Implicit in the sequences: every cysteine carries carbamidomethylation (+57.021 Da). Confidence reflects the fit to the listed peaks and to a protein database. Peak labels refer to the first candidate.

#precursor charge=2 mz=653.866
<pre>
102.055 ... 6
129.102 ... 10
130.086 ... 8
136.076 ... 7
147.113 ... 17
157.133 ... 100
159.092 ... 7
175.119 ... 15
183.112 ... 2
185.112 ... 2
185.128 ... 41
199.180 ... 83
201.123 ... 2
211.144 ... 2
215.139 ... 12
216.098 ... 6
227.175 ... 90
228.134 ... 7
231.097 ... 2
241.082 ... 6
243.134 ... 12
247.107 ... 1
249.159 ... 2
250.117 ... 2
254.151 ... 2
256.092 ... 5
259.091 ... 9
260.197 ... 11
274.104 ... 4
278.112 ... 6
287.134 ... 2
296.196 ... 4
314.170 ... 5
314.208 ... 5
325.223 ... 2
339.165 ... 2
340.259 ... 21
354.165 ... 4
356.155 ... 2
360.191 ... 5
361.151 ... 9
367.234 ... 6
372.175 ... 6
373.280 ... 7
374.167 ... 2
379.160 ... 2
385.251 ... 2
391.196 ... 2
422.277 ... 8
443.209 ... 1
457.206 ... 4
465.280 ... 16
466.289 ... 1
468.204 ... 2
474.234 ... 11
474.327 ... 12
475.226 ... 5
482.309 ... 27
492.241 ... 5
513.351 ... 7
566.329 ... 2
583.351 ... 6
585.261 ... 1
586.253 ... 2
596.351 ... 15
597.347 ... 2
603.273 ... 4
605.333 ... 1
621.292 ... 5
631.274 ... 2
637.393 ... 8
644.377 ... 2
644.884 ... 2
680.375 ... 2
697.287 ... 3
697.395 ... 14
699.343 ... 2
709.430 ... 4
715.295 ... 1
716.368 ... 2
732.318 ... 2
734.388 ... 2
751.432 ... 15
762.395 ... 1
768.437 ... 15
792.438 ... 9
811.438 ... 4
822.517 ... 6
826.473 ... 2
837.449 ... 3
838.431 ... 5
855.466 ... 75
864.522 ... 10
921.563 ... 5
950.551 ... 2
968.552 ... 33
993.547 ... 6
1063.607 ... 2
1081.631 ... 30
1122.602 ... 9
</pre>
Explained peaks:
* 157.13 = a2
* 185.13 = b2
* 147.11 = y1
* 751.43 = y6
* 474.33 = y4
* 260.20 = y2
* 129.10 = y1-H2O
* 864.52 = y7
* 361.15 = NYT-H2O internal
* 1122.60 = y9
* 130.09 = y1-NH3
* 637.39 = y5
* 373.28 = y3
* 136.08 = imm. Y
* 993.55 = y8
* 102.06 = imm. E
* 372.18 = LEE internal
* 492.24 = LNYT internal
* 314.17 = b3
* 354.17 = LEE-H2O internal
* 379.16 = NYT internal
* 391.20 = LNY internal
* 443.21 = b4
Call: ALEELNYTLIK
Reliability: confident, 99%
Not ruled out: -
Molecular formula: C60H99N13O19; Bonds covered: 9 of 10; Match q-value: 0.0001; Source protein: Polyadenylate-binding protein, cytoplasmic and nuclear (pabp-1, Q7S6N6); Residues: 117-127; Organism: Neurospora crassa; Precursor neutral mass: 1305.717 Da; Stretches of unproven order: A1-L2

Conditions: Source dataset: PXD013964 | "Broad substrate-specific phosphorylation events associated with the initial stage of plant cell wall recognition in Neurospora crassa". Taxon: Neurospora crassa. Conditions of this sample: strain: FGSC 2489; genotype: wild type; medium: Vogel's salts, pre-grown on 2% sucrose; treatment: glucomannodextrins; dose: 2 mM; time: 2 minute. The protease used was trypsin. Measurements were performed with Q Exactive as the instrument.